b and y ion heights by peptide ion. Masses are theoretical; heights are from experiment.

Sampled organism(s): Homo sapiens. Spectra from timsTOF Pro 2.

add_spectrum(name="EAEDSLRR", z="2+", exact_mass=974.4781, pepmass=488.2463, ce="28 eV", MZ=[801.374,531.336,646.363,444.304,775.406,331.220,201.087,445.157,846.443], i=[999,928,778,699,654,610,548,442,389], label=["b7","y4","y5","y3","y6","y2","b2","b4","y7"])

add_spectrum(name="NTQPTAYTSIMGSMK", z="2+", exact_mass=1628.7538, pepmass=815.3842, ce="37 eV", MZ=[441.209,344.156,1286.612,365.185,666.331,1017.474,422.207,753.363,1088.511,613.294,776.357,1414.671,542.257,854.411,553.247,1189.559], i=[999,815,803,793,793,630,532,532,532,500,489,434,423,369,271,109], label=["b4","b3","y12","y3","y6","y9","y4","y7","y10","b6","b7","y13","b5","y8","y5","y11"])

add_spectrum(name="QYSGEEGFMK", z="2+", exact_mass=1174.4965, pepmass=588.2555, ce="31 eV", MZ=[884.382,797.350,611.286,1047.445,278.153,292.129,898.358,482.243,1029.398,740.328,379.161,425.222,565.225], i=[999,760,518,321,289,243,238,220,211,197,124,115,110], label=["y8","y7","y5","y9","y2","b2","b8","y4","b9","y6","b3","y3","b5"])